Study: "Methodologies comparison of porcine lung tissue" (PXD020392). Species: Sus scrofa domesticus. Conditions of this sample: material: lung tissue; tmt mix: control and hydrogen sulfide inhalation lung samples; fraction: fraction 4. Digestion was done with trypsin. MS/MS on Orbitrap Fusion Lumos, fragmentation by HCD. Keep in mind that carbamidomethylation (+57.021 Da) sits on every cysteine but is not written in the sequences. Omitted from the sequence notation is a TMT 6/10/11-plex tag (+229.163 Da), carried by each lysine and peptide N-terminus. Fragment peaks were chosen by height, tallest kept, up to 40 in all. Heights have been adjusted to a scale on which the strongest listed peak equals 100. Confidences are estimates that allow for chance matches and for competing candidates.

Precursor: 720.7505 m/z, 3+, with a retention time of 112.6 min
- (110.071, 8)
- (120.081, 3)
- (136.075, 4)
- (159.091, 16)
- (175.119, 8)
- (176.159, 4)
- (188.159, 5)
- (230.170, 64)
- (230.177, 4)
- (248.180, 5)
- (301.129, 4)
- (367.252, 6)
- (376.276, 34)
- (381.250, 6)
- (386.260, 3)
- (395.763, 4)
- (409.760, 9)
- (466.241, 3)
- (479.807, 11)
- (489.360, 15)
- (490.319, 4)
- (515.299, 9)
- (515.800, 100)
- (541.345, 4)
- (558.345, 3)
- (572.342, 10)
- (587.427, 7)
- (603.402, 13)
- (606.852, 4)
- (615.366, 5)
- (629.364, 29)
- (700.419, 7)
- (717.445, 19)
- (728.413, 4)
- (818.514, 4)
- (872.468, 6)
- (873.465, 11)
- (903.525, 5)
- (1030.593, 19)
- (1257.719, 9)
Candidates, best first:
1. KSSGPDLNWNNLK (confidence 99%)
Modifications: only the fixed ones
Molecular formula: C88[13C]12H161N22[15N]3O27
Monoisotopic mass: 2159.2307 Da
Precursor error: -0.5 ppm
Share of listed intensity explained: 76%
Backbone bonds with an ion: 10 of 12
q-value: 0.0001
Measured neutral mass: 2159.230 Da
Stretches of unproven order: P5-D6
Annotated peaks: 159.091 immonium W; 230.170 cleaved tag; 301.129 int NW; 376.276 y1; 381.250 b3^2+; 409.760 b4^2+; 489.360 y2; 515.800 b6^2+; 572.342 b7^2+; 587.427 b1; 603.402 y3; 629.364 b8^2+; 700.419 y4-17; 717.445 y4; 818.514 b4; 903.525 y5; 1030.593 b6; 1257.719 b8